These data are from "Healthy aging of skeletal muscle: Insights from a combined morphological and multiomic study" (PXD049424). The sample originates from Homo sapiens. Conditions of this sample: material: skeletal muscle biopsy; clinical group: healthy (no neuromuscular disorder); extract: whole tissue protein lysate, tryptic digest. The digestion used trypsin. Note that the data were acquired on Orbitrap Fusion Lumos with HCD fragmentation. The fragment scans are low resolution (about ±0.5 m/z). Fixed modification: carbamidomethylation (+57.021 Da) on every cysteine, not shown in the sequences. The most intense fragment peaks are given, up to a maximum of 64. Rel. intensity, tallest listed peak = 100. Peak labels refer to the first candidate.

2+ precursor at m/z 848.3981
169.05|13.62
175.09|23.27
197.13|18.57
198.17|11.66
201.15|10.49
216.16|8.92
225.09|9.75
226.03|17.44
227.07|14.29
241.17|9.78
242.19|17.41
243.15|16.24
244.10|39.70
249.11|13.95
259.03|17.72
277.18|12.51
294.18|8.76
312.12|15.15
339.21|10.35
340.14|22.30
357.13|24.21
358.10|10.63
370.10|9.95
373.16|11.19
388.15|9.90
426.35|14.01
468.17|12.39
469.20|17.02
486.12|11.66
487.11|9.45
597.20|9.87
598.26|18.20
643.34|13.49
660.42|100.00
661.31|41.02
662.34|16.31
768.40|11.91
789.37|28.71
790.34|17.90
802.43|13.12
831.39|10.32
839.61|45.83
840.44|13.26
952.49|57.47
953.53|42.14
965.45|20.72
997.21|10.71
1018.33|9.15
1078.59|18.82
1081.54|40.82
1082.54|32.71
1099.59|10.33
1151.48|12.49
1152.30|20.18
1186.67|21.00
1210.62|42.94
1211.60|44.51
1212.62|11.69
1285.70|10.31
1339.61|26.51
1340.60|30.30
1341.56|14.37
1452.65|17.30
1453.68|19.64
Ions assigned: 175.09: y1, 216.16: a2, 226.03: b2-H2O, 244.10: b2, 339.21: b3-H2O, 340.14: b3-NH3, 357.13: b3, 468.17: b4-H2O, 469.20: b4-NH3, 486.12: b4, 597.20: b5-H2O, 598.26: b5-NH3, 643.34: y5-NH3, 660.42: y5, 661.31: y5 iso1, 789.37: y6, 790.34: y6 iso1, 839.61: p-H2O++, 952.49: y7, 953.53: y7 iso1, 1018.33: b8-H2O, 1081.54: y8, 1082.54: y8 iso1, 1210.62: y9, 1339.61: y10, 1452.65: y11, 1453.68: y11 iso1
Assignment: QDLEEEYEPQFLR (99%)
Modified residues: none | Precursor error: +1.7 ppm | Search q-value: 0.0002 | Source protein: Syncoilin (SYNC, Q9H7C4) | Species: Homo sapiens | Observed mass: 1694.782 Da | Order not fixed by the main ion series: Q1-D2, P9-L12